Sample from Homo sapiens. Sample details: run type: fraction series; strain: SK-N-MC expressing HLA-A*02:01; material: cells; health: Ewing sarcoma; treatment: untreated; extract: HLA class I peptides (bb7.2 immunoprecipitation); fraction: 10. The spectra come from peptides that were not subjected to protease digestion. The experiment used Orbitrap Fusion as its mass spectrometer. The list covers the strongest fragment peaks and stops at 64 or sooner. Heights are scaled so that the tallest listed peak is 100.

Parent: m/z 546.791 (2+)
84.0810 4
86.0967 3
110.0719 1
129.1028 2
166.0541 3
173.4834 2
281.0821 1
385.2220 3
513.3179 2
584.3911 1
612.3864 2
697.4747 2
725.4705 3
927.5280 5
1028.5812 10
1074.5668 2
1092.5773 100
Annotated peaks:
| m/z | ion |
|---|---|
| 166.05 | y1 |
| 281.08 | y2 |
| 385.22 | b3 |
| 513.32 | b4 |
| 612.39 | b5 |
| 725.47 | b6 |
| 927.53 | b8 |
| 584.39 | a5 |
| 697.47 | a6 |
| 1092.58 | precursor |
| 84.08 | imm(K-NH3) |
| 86.10 | imm(L/I) |
First choice: RLDKVLSDM[Oxidation]
Certainty: 90%
Other contenders: none
Mods: oxidation on M9; Explained intensity: 88%; Bond coverage: 6 of 8; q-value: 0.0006; Observed mass: 1091.567 Da